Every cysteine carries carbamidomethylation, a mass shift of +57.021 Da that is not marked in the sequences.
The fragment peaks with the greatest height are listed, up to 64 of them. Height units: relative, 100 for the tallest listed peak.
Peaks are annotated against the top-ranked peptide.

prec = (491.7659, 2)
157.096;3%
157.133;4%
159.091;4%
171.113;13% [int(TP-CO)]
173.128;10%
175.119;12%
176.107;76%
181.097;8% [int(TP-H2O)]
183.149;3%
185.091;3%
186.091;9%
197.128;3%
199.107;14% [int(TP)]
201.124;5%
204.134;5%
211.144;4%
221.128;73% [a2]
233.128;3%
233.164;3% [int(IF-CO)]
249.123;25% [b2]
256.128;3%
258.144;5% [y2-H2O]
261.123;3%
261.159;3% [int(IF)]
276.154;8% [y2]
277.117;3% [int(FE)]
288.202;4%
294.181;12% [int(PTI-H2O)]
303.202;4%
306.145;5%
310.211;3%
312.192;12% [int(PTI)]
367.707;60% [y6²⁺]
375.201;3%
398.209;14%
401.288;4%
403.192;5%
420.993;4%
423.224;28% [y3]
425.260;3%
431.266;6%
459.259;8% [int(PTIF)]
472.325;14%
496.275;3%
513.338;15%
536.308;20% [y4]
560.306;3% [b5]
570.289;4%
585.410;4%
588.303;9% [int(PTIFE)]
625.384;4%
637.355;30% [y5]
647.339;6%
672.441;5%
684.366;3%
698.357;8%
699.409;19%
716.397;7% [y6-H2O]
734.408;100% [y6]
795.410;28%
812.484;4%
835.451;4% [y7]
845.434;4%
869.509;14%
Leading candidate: FTPTIFEK, probability 99%
Mods: none
Molecular formula: C48H71N9O13
Calculated monoisotopic mass: 981.5171 Da
Explained intensity: 57%
Cleavage: one end was not made by the enzyme
Residues the ladder does not order: E7-K8

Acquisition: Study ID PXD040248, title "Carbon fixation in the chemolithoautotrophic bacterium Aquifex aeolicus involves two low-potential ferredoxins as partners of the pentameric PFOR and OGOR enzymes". Source species: Aquifex aeolicus. Experimental condition: strain: VF5; material: cells; medium: SME mineral medium with thiosulfate under H2/CO2; time: late exponential phase; extract: total protein extract (5% SDS), S-Trap digestion. Proteolysis was carried out with trypsin. Data were collected with HCD fragmentation on Q Exactive.